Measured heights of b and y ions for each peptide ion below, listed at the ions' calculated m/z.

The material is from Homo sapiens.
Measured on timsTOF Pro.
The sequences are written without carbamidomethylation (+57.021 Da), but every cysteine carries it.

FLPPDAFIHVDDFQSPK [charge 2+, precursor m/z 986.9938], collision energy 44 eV
* 721.352,100 "y_6"
* 836.378,81 "y_7"
* 1072.506,76 "y_9"
* 606.325,60 "y_5"
* 641.329,50 "b_6"
* 901.482,44 "b_8"
* 935.447,43 "y_8"
* 1038.541,10 "b_9"
* 1185.590,8 "y_10"

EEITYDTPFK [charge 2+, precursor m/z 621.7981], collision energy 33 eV
* 871.420,100 "y_7"
* 259.092,74 "b_2"
* 770.372,56 "y_6"
* 391.234,54 "y_3"
* 607.309,49 "y_5"
* 492.282,41 "y_4"
* 949.415,13 "b_8"

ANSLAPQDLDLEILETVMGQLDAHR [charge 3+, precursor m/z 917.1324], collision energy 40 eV
* 1147.078,100 "y_20 2+"
* 796.406,55 "y_7"
* 386.203,46 "b_4"
* 1127.563,46 "y_10"
* 273.119,45 "b_3"
* 498.242,42 "y_4"
* 457.241,41 "b_5"
* 1138.574,39 "b_11"
* 927.447,38 "y_8"
* 1026.515,33 "y_9"
* 1182.597,30 "y_21 2+"
* 383.215,29 "y_3"
* 739.385,29 "y_6"
* 1482.773,11 "y_13"

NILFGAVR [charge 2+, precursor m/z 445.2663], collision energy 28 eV
* 549.314,100 "y_5"
* 662.398,99 "y_6"
* 775.482,36 "y_7"
* 228.134,32 "b_2"
* 341.218,31 "b_3"
* 488.287,26 "b_4"